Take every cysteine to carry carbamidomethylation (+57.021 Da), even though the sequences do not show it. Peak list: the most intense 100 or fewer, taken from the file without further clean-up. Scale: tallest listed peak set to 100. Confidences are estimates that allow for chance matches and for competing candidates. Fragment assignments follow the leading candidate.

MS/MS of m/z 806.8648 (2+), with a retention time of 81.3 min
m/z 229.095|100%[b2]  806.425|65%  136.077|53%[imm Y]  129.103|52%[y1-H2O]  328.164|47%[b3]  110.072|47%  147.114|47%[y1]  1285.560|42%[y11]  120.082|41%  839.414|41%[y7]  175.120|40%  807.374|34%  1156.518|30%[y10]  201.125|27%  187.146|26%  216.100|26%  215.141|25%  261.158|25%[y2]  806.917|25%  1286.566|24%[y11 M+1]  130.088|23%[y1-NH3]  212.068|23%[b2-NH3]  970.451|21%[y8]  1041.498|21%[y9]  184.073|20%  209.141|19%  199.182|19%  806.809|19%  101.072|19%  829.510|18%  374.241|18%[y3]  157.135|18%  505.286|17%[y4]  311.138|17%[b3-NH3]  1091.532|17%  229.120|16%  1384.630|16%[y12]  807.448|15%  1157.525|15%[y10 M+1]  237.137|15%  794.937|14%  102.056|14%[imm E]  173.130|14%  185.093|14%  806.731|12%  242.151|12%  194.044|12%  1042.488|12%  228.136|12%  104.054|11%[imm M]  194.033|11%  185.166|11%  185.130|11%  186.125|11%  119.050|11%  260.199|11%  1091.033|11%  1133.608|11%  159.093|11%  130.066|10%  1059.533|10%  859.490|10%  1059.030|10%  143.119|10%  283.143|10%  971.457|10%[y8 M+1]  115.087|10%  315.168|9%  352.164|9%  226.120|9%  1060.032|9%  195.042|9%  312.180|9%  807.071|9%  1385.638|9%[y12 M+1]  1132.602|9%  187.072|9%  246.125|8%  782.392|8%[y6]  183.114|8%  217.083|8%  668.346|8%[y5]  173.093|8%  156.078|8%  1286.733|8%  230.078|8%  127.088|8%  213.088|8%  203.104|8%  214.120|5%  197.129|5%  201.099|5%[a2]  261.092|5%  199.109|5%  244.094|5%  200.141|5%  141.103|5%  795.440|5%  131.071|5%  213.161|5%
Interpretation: NNVEDAMGNYMLNK - 99%
Chemical formula: C66H105N19O24S2
Mass error: +8.0 ppm
Protein: Exophilin-5 (EXPH5, Q8NEV8)
Stretches of unproven order: none

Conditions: Organism(s): Homo sapiens. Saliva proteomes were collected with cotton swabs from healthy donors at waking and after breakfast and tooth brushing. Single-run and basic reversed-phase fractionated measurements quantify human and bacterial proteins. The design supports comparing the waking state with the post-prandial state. Experimental condition: material: saliva; clinical group: healthy; fraction: 4. Cleavage enzyme: trypsin. Fragmentation was carried out by HCD.